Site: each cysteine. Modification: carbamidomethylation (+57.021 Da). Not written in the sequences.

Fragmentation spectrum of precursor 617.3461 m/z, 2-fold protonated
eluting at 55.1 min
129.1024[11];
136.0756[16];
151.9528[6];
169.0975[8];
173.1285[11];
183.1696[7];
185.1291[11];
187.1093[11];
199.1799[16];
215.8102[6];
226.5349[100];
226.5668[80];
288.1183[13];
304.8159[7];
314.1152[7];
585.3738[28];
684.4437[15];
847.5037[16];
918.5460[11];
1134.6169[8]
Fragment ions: 585.3738 (y5); 684.4437 (y6); 847.5037 (y7); 918.5460 (y8); 1134.6169 (y10); 187.1093 (b2); 169.0975 (b2-H2O); 288.1183 (int(SEA)); 136.0756 (Y immonium)
Peptide: VSEAYVPTLVR, probability 0.99
Modifications: none | Bond coverage: 6 of 10 | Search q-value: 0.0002 | Source protein: Uncharacterized protein (FOMPIDRAFT_1025605, S8DTA6) | Residues: 123-133

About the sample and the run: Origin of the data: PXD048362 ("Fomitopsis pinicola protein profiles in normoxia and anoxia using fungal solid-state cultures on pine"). The sample was taken from Fomitopsis pinicola. Digest: trypsin. Acquisition was done on Orbitrap Exploris 480.